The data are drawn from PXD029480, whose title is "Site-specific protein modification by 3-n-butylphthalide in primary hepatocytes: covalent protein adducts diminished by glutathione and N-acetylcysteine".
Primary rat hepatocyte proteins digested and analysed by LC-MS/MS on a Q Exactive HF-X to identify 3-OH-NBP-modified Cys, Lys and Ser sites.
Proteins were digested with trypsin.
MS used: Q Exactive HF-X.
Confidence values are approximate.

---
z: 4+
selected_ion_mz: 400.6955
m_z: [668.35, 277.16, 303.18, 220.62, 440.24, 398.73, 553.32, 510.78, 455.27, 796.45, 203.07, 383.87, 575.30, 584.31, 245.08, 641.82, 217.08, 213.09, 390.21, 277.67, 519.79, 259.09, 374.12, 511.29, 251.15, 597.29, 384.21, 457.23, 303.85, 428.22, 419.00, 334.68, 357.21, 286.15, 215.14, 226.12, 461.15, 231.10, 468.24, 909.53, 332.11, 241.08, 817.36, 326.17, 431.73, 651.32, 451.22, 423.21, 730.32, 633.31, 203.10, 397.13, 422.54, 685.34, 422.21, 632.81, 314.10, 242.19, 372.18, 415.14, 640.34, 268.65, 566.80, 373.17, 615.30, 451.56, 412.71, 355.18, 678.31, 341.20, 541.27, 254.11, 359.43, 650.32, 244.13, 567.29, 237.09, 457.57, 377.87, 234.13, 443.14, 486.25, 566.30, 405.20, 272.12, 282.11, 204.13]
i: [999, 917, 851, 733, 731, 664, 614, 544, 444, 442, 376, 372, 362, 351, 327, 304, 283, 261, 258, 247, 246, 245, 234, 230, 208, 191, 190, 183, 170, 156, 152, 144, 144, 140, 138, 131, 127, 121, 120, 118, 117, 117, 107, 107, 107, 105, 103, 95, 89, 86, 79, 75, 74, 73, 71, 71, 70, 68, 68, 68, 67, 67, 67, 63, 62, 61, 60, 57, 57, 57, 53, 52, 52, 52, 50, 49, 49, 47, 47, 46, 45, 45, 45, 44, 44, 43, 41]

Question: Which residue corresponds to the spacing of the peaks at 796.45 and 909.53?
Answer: The separation is 113.08, consistent with leucine or isoleucine (L/I) at residue mass 113.08.

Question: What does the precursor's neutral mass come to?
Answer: 1598.753 Da. Working: subtract the proton mass 1.00728 from the m/z, then multiply by 4.

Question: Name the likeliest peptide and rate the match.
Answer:
1. ETSDEEIKDLHQR [99%]

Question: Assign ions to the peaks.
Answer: 668.35 y5 | 277.16 y4++ | 303.18 y2 | 220.62 y3++ | 440.24 y3 | 398.73 y6++ | 553.32 y4 | 510.78 y8-H2O++ | 455.27 y7++ | 796.45 y6 | 575.30 y9-H2O++ | 584.31 y9++ | 245.08 int DE | 641.82 y10++ | 213.09 b2-H2O | 390.21 y6-NH3++ | 519.79 y8++ | 374.12 int DEE | 251.15 int LH | 457.23 y11+++ | 303.85 y7+++ | 428.22 y10+++ | 334.68 y5++ | 286.15 y2-NH3 | 461.15 int SDEE | 231.10 b2 | 909.53 y7 | 332.11 int SDE | 326.17 y5-NH3++ | 651.32 y5-NH3 | 423.21 y3-NH3 | 633.31 y10-NH3++ | 203.10 a2 | 685.34 y11++ | 632.81 y10-H2O++ | 314.10 int SDE-H2O | 372.18 int EEI | 415.14 b4-H2O | 268.65 y4-NH3++ | 244.13 int KD

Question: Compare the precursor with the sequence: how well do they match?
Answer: That is an error of -0.5 ppm, since the calculated m/z is 400.6957.

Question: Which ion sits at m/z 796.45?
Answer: That peak, m/z 796.45, is y6: the last 6 residues (KDLHQR), charge 1+.

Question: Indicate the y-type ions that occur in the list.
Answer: y2, y3, y4, y5, y6, y7, y8, y9, y10 and y11.